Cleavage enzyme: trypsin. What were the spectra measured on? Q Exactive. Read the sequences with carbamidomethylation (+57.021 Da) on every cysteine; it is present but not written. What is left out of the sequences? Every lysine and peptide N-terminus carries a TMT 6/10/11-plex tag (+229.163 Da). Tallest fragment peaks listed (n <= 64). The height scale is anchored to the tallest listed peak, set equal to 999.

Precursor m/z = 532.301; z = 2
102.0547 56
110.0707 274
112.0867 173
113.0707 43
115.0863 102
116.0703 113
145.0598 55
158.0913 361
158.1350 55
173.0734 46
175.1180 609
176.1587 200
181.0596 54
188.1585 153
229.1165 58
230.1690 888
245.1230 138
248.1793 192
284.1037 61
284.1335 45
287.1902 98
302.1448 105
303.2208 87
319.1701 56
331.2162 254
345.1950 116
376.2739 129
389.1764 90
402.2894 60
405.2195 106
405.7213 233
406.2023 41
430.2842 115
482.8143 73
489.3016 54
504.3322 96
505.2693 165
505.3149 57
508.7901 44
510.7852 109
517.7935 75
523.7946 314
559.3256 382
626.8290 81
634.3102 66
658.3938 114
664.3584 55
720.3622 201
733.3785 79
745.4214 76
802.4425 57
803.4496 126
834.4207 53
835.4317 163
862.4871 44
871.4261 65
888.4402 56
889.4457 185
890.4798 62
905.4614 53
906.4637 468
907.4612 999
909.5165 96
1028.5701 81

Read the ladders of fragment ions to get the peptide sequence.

The precursor is at m/z 532.301, its charge is 2+, and its neutral mass is 1062.587 Da.

We read the y series from the C-terminus, starting from water plus a proton (19.018):
y1 175.1180: +156.1002 = R
y3 319.1701: +144.0521 = perhaps G + S (order unknown)
y4 406.2023: +87.0322 = S
y5 505.2693: +99.0670 = V
y6 634.3102: +129.0409 = E
y7 733.3785: +99.0683 = V
From the final y ion to the whole peptide (MH+): 330.22 = T with the terminal +229.16

From the N-terminus, the b series, with one proton (1.007) as its origin:
b1 331.2162: +330.2089 = T with the terminal +229.16
b2 430.2842: +99.0680 = V
b3 559.3256: +129.0414 = E
b4 658.3938: +99.0682 = V
b5 745.4214: +87.0276 = S
b6 802.4425: +57.0211 = G
Interval from the last b ion to the full peptide (MH+ less H2O): 243.14 = perhaps R + S (order unknown)

Joining the ladders at b 802.4425 and y 175.1180: 87.04 = S

The peptide comes out as TVEVSGSR, calculated mass 1062.587 Da.

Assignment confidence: 99%
Ion assignments: {"175.1180": "y1", "319.1701": "y3", "406.2023": "y4", "505.2693": "y5", "634.3102": "y6", "733.3785": "y7", "331.2162": "b1", "430.2842": "b2", "559.3256": "b3", "658.3938": "b4", "745.4214": "b5", "802.4425": "b6", "158.0913": "y1-NH3", "245.1230": "y2-NH3", "302.1448": "y3-NH3", "389.1764": "y4-NH3", "303.2208": "a1", "402.2894": "a2", "102.0547": "E immonium", "112.0867": "R-NH3 immonium", "230.1690": "cleaved tag"}